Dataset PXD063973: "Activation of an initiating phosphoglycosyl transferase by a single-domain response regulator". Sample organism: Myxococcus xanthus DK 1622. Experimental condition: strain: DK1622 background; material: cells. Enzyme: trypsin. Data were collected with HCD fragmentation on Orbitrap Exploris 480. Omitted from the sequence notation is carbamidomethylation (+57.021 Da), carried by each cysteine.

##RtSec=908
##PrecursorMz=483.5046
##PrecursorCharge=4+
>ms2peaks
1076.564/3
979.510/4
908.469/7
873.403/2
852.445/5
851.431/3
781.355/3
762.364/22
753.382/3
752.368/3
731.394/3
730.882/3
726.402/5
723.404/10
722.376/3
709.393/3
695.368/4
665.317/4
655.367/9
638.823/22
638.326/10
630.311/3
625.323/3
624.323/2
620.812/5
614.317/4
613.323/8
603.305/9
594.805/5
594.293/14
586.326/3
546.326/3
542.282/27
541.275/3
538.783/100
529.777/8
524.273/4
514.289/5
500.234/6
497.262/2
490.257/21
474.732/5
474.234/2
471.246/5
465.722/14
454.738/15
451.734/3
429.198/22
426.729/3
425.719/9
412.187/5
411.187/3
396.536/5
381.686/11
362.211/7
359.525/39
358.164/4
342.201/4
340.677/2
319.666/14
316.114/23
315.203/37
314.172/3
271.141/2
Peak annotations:
- y3, 315.203
- y5, 586.326
- y9, 908.469
- y9++, 454.738
- y10, 979.510
- y10++, 490.257
- y11, 1076.564
- y11++, 538.783
- y11+++, 359.525
- y12++, 603.305
- y13++, 638.823
- y14++, 695.368
- y15++, 730.882
- b3, 342.201
- b4, 471.246
- b5, 542.282
- b6, 655.367
- b7, 726.402
- y11-H2O++, 529.777
- y13-NH3++, 630.311
- y15-NH3++, 722.376
- b5-H2O, 524.273
- a5, 514.289
- EAI internal, 314.172
- DEA internal, 316.114
- IDEA internal, 429.198
Rank 1: IIDEAIAEPAGGAHRDPAK - 0.99
PTMs: none
Elemental formula: C83H135N25O28
Calculated monoisotopic mass: 1929.9908 Da
Error: -0.8 ppm
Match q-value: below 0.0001
Source protein: Acetyl-coenzyme A carboxylase carboxyl transferase subunit alpha (accA, Q1D555)
Protein's organism: Myxococcus xanthus
Observed mass: 1929.989 Da
Residues the ladder does not order: I1-D3, G11-H14, R15-D16, P17-K19